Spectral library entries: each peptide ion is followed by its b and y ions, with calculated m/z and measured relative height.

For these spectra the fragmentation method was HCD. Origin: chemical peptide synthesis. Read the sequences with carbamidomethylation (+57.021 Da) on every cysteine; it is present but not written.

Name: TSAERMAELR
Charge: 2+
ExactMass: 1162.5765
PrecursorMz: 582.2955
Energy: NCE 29
mz_values: [175.119, 288.203, 388.216, 438.698, 488.283, 619.323, 676.308, 876.388, 989.472]
intensity_values: [37.0, 100.0, 15.4, 5.4, 4.9, 14.2, 6.2, 87.6, 16.7]
assignment: ["y1", "y2", "y6^2+", "b8^2+", "y4", "y5", "b6", "b8", "b9"]

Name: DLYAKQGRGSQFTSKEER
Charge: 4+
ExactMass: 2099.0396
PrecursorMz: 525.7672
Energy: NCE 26
mz_values: [175.119, 229.118, 281.153, 304.162, 324.669, 375.193, 392.182, 433.204, 442.225, 448.727, 461.232, 463.219, 484.913, 503.918, 512.757, 546.617, 561.299, 570.296, 584.783, 599.636, 602.807, 624.650, 642.650, 648.331, 662.345, 676.341, 691.345, 726.865, 749.379, 755.374, 770.381, 819.421]
intensity_values: [3.0, 13.2, 0.9, 7.1, 2.6, 2.1, 4.5, 3.5, 0.6, 1.0, 1.3, 1.3, 1.4, 4.7, 1.6, 16.7, 2.8, 49.5, 1.4, 4.1, 7.2, 100.0, 1.6, 7.3, 1.5, 2.7, 1.4, 1.5, 1.3, 2.7, 0.9, 1.4]
assignment: ["y1", "b2", "y4^2+", "y2", "y5^2+", "y6^2+", "b3", "y3", "y11^3+", "y7^2+", "y12^3+", "b4", "b13^3+", "y13^3+", "y8^2+", "y14^3+", "y4", "y15^3+", "y10^2+", "b16^3+", "b11^2+", "y16^3+", "b17^3+", "y5", "y17^3+", "b12^2+", "y12^2+", "b13^2+", "y6", "y13^2+", "b14^2+", "y14^2+"]

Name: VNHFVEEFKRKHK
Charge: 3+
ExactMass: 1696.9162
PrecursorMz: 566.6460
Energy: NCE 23
mz_values: [147.113, 214.119, 284.172, 351.178, 422.269, 486.791, 498.246, 551.312, 597.314, 600.846, 674.380, 707.883, 742.910, 776.413, 799.931, 855.400]
intensity_values: [31.4, 25.3, 10.4, 21.2, 26.0, 10.4, 10.4, 9.8, 8.2, 15.9, 60.3, 27.8, 100.0, 23.2, 11.8, 9.5]
assignment: ["y1", "b2", "y2", "b3", "y6^2+", "y7^2+", "b4", "y8^2+", "b5", "y9^2+", "y10^2+", "b11^2+", "y11^2+", "b12^2+", "y12^2+", "b7"]

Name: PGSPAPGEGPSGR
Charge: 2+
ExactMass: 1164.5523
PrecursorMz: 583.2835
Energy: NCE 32
mz_values: [155.081, 175.119, 242.114, 378.685, 410.203, 414.204, 416.225, 462.730, 473.247, 506.246, 659.311, 756.363, 827.401, 924.453, 1068.507]
intensity_values: [21.9, 3.9, 44.4, 49.6, 14.3, 7.7, 6.4, 21.0, 11.1, 12.8, 7.5, 100.0, 14.4, 38.3, 15.9]
assignment: ["b2", "y1", "b3", "y8^2+", "b5", "y9^2+", "y4", "y10^2+", "y5", "y11^2+", "y7", "y8", "y9", "y10", "y12"]

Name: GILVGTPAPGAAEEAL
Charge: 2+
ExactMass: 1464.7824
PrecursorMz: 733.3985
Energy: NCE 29
mz_values: [132.102, 171.113, 203.139, 284.197, 332.182, 383.265, 440.287, 461.224, 532.261, 541.334, 638.387, 709.424, 757.373, 828.410, 925.463, 1005.573, 1026.510, 1083.532, 1134.615, 1182.600, 1263.658, 1334.695]
intensity_values: [32.6, 25.1, 43.1, 96.6, 6.0, 23.8, 6.7, 1.9, 2.6, 26.5, 2.4, 14.1, 100.0, 3.7, 49.1, 6.5, 5.3, 12.4, 8.1, 2.0, 7.8, 3.3]
assignment: ["y1", "b2", "y2", "b3", "y3", "b4", "b5", "y4", "y5", "b6", "b7", "b8", "y8", "y9", "y10", "b12", "y11", "y12", "b13", "y13", "b14", "b15"]

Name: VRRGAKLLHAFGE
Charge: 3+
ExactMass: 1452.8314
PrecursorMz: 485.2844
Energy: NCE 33
mz_values: [148.060, 205.082, 206.643, 270.672, 334.719, 352.150, 391.261, 423.187, 447.803, 516.333, 551.851, 625.386, 653.896, 894.600]
intensity_values: [44.9, 23.7, 2.2, 1.1, 3.2, 16.7, 2.9, 3.7, 9.9, 67.7, 100.0, 14.0, 13.2, 1.6]
assignment: ["y1", "y2", "b3^2+", "b5^2+", "b6^2+", "y3", "b7^2+", "y4", "b8^2+", "b9^2+", "b10^2+", "b11^2+", "b12^2+", "b8"]

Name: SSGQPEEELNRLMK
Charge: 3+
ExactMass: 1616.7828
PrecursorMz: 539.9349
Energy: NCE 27
mz_values: [147.113, 175.071, 278.153, 360.151, 581.300, 629.827, 661.381, 693.856, 722.367, 765.883, 774.465, 903.508, 1032.551, 1258.646]
intensity_values: [10.4, 13.4, 1.8, 5.5, 2.8, 100.0, 1.4, 3.7, 35.4, 7.8, 1.1, 1.1, 6.7, 2.9]
assignment: ["y1", "b2", "y2", "b4", "y9^2+", "y10^2+", "y5", "y11^2+", "y12^2+", "y13^2+", "y6", "y7", "y8", "y10"]

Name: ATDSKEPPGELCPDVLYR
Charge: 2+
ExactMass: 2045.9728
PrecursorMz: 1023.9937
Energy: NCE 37
mz_values: [173.092, 175.119, 288.119, 338.182, 375.151, 451.266, 503.246, 550.335, 563.275, 632.289, 659.827, 665.362, 708.353, 762.414, 922.445, 1035.529, 1164.572, 1221.593, 1318.646, 1415.699, 1544.741]
intensity_values: [12.6, 15.9, 8.9, 5.1, 21.1, 9.4, 6.7, 59.9, 2.6, 38.1, 13.8, 2.1, 34.6, 28.0, 16.9, 18.0, 3.5, 18.1, 32.7, 100.0, 8.9]
assignment: ["b2", "y1", "b3", "y2", "b4", "y3", "b5", "y4", "b11^2+", "b6", "y11^2+", "y5", "y12^2+", "y6", "y7", "y8", "y9", "y10", "y11", "y12", "y13"]

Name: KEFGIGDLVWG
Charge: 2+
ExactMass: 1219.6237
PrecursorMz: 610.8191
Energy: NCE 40
mz_values: [258.145, 262.119, 361.187, 405.213, 462.235, 575.319, 589.298, 632.340, 747.367, 860.451, 959.520]
intensity_values: [16.4, 100.0, 2.4, 16.5, 11.5, 37.0, 4.7, 11.0, 64.6, 42.4, 31.9]
assignment: ["b2", "y2", "y3", "b3", "b4", "b5", "y5", "b6", "b7", "b8", "b9"]

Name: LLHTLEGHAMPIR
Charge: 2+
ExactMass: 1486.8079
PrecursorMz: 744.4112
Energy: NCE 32
mz_values: [175.119, 227.175, 288.203, 362.700, 364.234, 385.256, 391.211, 455.732, 465.282, 512.274, 516.296, 562.798, 578.366, 587.333, 600.813, 631.327, 687.869, 707.409, 724.392, 764.430, 781.414, 901.489, 910.456, 972.526, 1023.540, 1103.567, 1124.588, 1200.619, 1261.647, 1313.703]
intensity_values: [14.5, 2.6, 1.0, 0.6, 47.4, 23.7, 1.0, 1.5, 17.7, 3.0, 11.7, 13.5, 5.0, 16.2, 1.1, 100.0, 14.5, 7.6, 15.3, 3.5, 46.7, 3.2, 50.0, 7.0, 58.4, 6.7, 77.4, 0.8, 12.7, 1.7]
assignment: ["y1", "b2", "y2", "y6^2+", "b3", "y3", "y7^2+", "y8^2+", "b4", "y9^2+", "y4", "y10^2+", "b5", "y5", "b11^2+", "y11^2+", "y12^2+", "b6", "y6", "b7", "y7", "b8", "y8", "b9", "y9", "b10", "y10", "b11", "y11", "b12"]

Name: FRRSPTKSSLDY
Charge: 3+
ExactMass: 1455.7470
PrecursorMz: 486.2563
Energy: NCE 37
mz_values: [182.081, 230.643, 274.159, 297.108, 304.177, 373.209, 437.256, 460.278, 480.772, 524.288, 580.830, 638.344, 745.410, 1047.569]
intensity_values: [83.3, 5.0, 3.3, 27.9, 2.8, 8.9, 20.4, 4.6, 5.5, 33.4, 30.4, 100.0, 14.8, 1.5]
assignment: ["y1", "b3^2+", "b4^2+", "y2", "b2", "b6^2+", "b7^2+", "b3", "b8^2+", "b9^2+", "b10^2+", "b11^2+", "b6", "b9"]

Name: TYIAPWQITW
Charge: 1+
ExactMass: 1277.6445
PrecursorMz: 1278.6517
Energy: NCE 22
mz_values: [205.097, 265.118, 306.145, 378.202, 449.239, 546.292, 547.287, 732.372, 733.367, 830.420, 860.430, 901.457, 973.514, 1014.541, 1074.562]
intensity_values: [0.3, 0.6, 0.5, 1.7, 2.2, 1.9, 3.8, 5.6, 0.7, 100.0, 26.1, 34.8, 70.8, 8.2, 29.2]
assignment: ["y1", "b2", "y2", "b3", "b4", "b5", "y4", "b6", "y5", "y6", "b7", "y7", "b8", "y8", "b9"]

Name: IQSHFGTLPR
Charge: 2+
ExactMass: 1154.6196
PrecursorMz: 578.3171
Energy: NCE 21
mz_values: [242.150, 272.166, 272.172, 414.230, 442.735, 457.746, 521.775, 543.325, 690.393, 827.452, 914.484]
intensity_values: [46.8, 28.1, 28.1, 31.2, 18.0, 80.7, 23.2, 45.5, 27.8, 20.4, 100.0]
assignment: ["b2", "y5^2+", "y2", "y7^2+", "b8^2+", "y8^2+", "y9^2+", "y5", "y6", "y7", "y8"]

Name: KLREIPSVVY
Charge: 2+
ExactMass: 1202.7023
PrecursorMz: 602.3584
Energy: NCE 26
mz_values: [182.081, 242.186, 281.150, 320.711, 369.237, 380.218, 398.287, 412.753, 462.287, 467.250, 511.821, 527.330, 564.303, 640.414, 677.387, 737.467, 824.499, 923.567, 962.531, 1022.636, 1075.615]
intensity_values: [11.5, 0.1, 23.4, 0.1, 0.7, 0.6, 0.4, 3.9, 64.8, 0.1, 100.0, 0.8, 4.8, 7.9, 0.3, 0.6, 2.4, 28.2, 0.3, 6.7, 0.4]
assignment: ["y1", "b2", "y2", "b5^2+", "b6^2+", "y3", "b3", "b7^2+", "b8^2+", "y4", "b9^2+", "b4", "y5", "b5", "y6", "b6", "b7", "b8", "y8", "b9", "y9"]